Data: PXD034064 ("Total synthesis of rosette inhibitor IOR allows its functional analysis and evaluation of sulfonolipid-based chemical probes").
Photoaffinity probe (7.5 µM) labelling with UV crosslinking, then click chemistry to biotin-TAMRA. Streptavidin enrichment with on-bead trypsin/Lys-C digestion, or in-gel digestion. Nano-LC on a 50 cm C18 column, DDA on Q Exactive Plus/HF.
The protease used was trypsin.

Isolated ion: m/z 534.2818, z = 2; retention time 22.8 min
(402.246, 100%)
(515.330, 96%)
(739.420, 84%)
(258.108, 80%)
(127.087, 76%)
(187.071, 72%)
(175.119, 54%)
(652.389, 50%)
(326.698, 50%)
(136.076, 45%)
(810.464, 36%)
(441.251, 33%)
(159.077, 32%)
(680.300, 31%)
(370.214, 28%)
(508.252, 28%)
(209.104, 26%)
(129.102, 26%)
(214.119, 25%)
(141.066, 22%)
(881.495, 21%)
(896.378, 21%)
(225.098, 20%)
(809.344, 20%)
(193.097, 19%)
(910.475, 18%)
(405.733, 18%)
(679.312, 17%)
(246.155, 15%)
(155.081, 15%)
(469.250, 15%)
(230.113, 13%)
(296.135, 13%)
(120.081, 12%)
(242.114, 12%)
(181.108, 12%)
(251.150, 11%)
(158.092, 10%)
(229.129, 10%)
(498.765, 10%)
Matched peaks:
175.119 y1 +R
246.155 y2 +A
402.246 y4 +GV
515.330 y5 +L
652.389 y6 +H
326.698 y6²⁺
739.420 y7 +S
370.214 y7²⁺
810.464 y8 +A
405.733 y8²⁺
881.495 y9 +A
441.251 y9²⁺
498.765 y10²⁺ +D
187.071 b2 +AD
258.108 b3 +A
158.092 y1-NH3
229.129 y2-NH3
159.077 a2
230.113 a3
225.098 internal SH
251.150 internal HL
296.135 internal ASH
Rank 1: ADAASHLGVAR 99%
Mods: none
Chemical formula: C44H74N16O15
Calculated monoisotopic mass: 1066.5520 Da
Error: -2.7 ppm
Bonds covered: 9 of 10
Species: Echinicola pacifica
Residues whose order the peaks leave open: G8-V9